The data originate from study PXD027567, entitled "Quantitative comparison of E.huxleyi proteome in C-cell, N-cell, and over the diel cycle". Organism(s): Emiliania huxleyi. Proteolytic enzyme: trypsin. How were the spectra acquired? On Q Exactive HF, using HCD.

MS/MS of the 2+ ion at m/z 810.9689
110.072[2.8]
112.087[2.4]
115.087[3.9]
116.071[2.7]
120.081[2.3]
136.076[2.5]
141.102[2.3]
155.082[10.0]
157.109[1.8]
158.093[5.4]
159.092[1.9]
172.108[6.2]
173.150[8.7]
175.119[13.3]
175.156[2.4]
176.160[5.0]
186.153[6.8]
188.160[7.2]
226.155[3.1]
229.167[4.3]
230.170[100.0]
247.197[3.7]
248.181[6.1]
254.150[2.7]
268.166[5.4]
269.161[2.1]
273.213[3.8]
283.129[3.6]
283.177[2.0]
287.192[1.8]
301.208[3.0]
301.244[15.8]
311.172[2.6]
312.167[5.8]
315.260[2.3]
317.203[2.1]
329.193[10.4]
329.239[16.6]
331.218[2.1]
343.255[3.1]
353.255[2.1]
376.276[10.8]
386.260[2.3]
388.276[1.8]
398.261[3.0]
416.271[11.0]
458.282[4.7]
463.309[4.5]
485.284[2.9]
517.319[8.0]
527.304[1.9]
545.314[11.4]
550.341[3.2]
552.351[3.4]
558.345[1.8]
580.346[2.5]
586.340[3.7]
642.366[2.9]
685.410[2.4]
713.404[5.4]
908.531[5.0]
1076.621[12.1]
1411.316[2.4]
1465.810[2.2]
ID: [+229.1629]-VSEPAPGVGLGVPGR
Reliability: confident
Lower-ranked matches: none found
Modified residues: a TMT 6/10/11-plex tag on the N-terminus
Molecular formula: C69[13C]4H122N19[15N]O21
Bond coverage: 8 of 14
Protein: Ketosynthase family 3 (KS3) domain-containing protein (EHUX00137_LOCUS30754, A0A7S3T1Z9)
Residues: 13-27
Taxon: Emiliania huxleyi
Residues the ladder does not order: P6-L10, G11-V12, P13-G14
Fragment assignments:
  230.170 intact tag
  329.239 b1
  301.244 a1
  175.119 y1
  1076.621 y12
  545.314 b3
  416.271 b2
  329.193 y3
  517.319 a3
  312.167 y3-NH3
  713.404 b5
  158.093 y1-NH3
  908.531 y10
  398.261 b2-H2O
  642.366 b4
  485.284 y5
  254.150 internal PGV
  311.172 internal PGVG
  112.087 immonium R-NH3
  685.410 a5
  527.304 b3-H2O
  157.109 y1-H2O
  388.276 a2